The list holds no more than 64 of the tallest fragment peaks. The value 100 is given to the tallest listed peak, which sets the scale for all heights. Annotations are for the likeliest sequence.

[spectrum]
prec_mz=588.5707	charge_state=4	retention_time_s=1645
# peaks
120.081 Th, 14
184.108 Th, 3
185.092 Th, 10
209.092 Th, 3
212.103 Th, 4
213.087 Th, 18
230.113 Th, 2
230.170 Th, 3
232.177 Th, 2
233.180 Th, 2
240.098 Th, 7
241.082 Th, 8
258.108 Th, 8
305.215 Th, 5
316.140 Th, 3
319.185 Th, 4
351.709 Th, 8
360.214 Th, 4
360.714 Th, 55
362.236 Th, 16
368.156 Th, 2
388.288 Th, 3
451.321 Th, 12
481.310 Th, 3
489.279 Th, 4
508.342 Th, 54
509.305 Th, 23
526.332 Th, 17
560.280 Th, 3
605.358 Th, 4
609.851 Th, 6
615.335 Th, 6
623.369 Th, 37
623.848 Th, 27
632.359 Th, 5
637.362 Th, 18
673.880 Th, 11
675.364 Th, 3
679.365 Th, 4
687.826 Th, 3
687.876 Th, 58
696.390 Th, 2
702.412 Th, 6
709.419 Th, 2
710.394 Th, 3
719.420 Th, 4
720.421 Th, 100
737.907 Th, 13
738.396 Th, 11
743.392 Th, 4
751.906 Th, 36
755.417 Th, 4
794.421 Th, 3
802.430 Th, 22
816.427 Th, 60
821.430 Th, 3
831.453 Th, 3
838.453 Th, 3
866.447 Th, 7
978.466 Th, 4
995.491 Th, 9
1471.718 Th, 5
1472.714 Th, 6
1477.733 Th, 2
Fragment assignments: 720.421 is y4 | 816.427 is b12++ | 687.876 is b10++ | 360.714 is y4++ | 508.342 is y2 | 623.369 is y3 | 751.906 is b11++ | 623.848 is b9++ | 509.305 is b2 | 213.087 is PD internal | 637.362 is b3 | 362.236 is b1 | 120.081 is Imm-F | 451.321 is y1 | 185.092 is PS internal | 258.108 is QE internal | 351.709 is y4-H2O++ | 240.098 is QE-H2O internal | 702.412 is y4-H2O | 615.335 is b9-NH3++ | 305.215 is cleaved tag | 489.279 is b6++ | 605.358 is y3-H2O | 743.392 is b11-NH3++ | 679.365 is b10-NH3++ | 831.453 is y5-H2O | 481.310 is a2 | 230.113 is QE-CO internal
Leading candidate: [TMTpro]-GFQPSRPTAQQEPDGK[TMTpro]
Probability: 99%
Formula: C90[13C]14H165N25[15N]4O32; Calculated monoisotopic mass: 2350.2527 Da; Intensity explained: 75%; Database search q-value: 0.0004; Protein's organism: Mus musculus

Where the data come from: Derived from Mus musculus. Sample conditions: extract: streptavidin-enriched biotinylated proteins; fraction: fraction 6. Digestion of the proteins employed trypsin. Fragmentation technique: HCD.